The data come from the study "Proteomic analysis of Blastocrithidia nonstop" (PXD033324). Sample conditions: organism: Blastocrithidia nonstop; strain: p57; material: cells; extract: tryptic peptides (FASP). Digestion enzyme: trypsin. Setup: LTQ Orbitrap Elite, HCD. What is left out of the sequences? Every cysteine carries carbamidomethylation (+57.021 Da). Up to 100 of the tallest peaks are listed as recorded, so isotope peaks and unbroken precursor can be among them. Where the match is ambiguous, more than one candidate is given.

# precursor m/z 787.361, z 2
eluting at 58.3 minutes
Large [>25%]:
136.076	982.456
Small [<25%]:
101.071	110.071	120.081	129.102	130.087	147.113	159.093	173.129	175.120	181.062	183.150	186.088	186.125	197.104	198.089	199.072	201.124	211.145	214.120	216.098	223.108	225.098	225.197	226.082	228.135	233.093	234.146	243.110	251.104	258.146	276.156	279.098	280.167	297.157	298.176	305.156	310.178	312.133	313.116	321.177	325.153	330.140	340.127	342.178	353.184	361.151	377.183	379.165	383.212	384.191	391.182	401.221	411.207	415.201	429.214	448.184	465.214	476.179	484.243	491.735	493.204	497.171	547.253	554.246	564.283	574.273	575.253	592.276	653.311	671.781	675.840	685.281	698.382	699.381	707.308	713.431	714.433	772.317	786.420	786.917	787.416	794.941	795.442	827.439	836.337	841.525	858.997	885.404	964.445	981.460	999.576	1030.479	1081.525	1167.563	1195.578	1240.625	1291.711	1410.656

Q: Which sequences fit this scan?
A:
- YSQNVPLSMYDEK (very high)

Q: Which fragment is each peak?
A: 101.07 [immonium Q], 129.10 [y1-H2O+], 130.09 [y1-NH3+], 136.08 [immonium Y], 147.11 [y1+], 173.13 [int(LS-CO)], 183.15 [int(PL-CO)], 186.13 [int(NV-CO)], 198.09 [int(SQ-H2O)], 201.12 [int(LS)], 211.15 [int(PL)], 214.12 [int(NV)], 216.10 [int(SQ)], 223.11 [a2+], 233.09 [b2-H2O+], 243.11 [int(QN)], 251.10 [b2+], 258.15 [y2-H2O+], 276.16 [y2+], 279.10 [int(YD)], 280.17 [int(PLS-H2O)], 298.18 [int(PLS)], 312.13 [int(SQN-H2O)], 330.14 [int(SQN)], 342.18 [int(QNV)], 361.15 [b3-H2O+], 379.17 [b3+], 391.18 [y3+], 429.21 [int(PLSM)], 465.21 [a4+], 476.18 [b4-NH3+], 491.74 [y8++], 493.20 [b4+], 497.17 [int(SMYD)], 554.25 [y4+], 575.25 [b5-NH3+], 592.28 [b5+], 653.31 [y11-H2O++], 685.28 [y5+], 707.31 [int(PLSMYD)], 772.32 [y6+], 885.40 [y7+], 964.45 [y8-H2O+], 982.46 [y8+], 1081.53 [y9+], 1195.58 [y10+], 1410.66 [y12+]

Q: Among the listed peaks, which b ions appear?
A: b2, b3, b4 and b5.